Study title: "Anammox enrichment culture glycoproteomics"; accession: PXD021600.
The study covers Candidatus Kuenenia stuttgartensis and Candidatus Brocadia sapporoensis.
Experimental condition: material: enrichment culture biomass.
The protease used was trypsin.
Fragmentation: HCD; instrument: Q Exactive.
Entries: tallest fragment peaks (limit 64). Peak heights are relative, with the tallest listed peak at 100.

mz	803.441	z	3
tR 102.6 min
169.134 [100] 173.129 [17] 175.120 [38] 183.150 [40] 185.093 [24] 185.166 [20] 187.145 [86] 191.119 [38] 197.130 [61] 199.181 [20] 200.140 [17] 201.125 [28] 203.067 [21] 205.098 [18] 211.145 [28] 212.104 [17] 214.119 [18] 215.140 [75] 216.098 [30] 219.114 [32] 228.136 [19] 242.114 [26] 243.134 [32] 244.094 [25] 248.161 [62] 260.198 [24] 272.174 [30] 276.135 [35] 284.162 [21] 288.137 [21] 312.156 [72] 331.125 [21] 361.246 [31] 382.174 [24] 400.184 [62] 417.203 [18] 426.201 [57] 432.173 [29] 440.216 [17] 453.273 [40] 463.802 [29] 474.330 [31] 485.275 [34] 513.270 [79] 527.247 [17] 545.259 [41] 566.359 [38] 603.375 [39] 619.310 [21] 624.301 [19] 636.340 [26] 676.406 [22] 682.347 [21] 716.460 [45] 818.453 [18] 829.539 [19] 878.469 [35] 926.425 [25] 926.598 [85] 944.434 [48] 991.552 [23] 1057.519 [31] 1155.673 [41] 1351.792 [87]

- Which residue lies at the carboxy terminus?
  Lysine, symbol K.

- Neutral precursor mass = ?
  2407.301 Da = 3 × (m/z − 1.00728).

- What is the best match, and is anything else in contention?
  ITSDQPSTNIPVDNPLIEIITK, 99%

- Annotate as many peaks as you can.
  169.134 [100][n/a] 173.129 [17][n/a] 175.120 [38][n/a] 183.150 [40][IP-CO internal] 185.093 [24][PS internal] 185.166 [20][n/a] 187.145 [86][a2] 191.119 [38][n/a] 197.130 [61][b2-H2O] 199.181 [20][n/a] 200.140 [17][NI-CO internal] 201.125 [28][n/a] 203.067 [21][SD internal] 205.098 [18][n/a] 211.145 [28][IP internal] 212.104 [17][NP internal] 214.119 [18][n/a] 215.140 [75][b2] 216.098 [30][TN internal] 219.114 [32][n/a] 228.136 [19][NI internal] 242.114 [26][n/a] 243.134 [32][IE internal] 244.094 [25][DQ internal] 248.161 [62][y2] 260.198 [24][n/a] 272.174 [30][n/a] 276.135 [35][n/a] 284.162 [21][b3-H2O] 288.137 [21][n/a] 312.156 [72][PVD internal] 331.125 [21][SDQ internal] 361.246 [31][y3] 382.174 [24][n/a] 400.184 [62][PSTN internal] 417.203 [18][b4] 426.201 [57][PVDN internal] 432.173 [29][TSDQ internal] 440.216 [17][DNPL internal] 453.273 [40][PLIE internal] 463.802 [29][y8++] 474.330 [31][y4] 485.275 [34][n/a] 513.270 [79][PSTNI internal] 527.247 [17][b5-H2O] 545.259 [41][b5] 566.359 [38][PLIEI internal] 603.375 [39][y5] 619.310 [21][n/a] 624.301 [19][b6-H2O] 636.340 [26][PVDNPL internal] 676.406 [22][y12++] 682.347 [21][n/a] 716.460 [45][y6] 818.453 [18][n/a] 829.539 [19][y7] 878.469 [35][n/a] 926.425 [25][b9-H2O] 926.598 [85][y8] 944.434 [48][b9] 991.552 [23][n/a] 1057.519 [31][b10] 1155.673 [41][y10] 1351.792 [87][y12]

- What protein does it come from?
  Putative succinyl-diaminopimelate desuccinylase (dapE, Q1Q1P1, Kuenenia stuttgartiensis), residues 305 to 326.

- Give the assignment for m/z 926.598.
  m/z 926.598 = y8; the last 8 residues (PLIEIITK), charge 1+.

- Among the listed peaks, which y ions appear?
  y2, y3, y4, y5, y6, y7, y8, y10 and y12.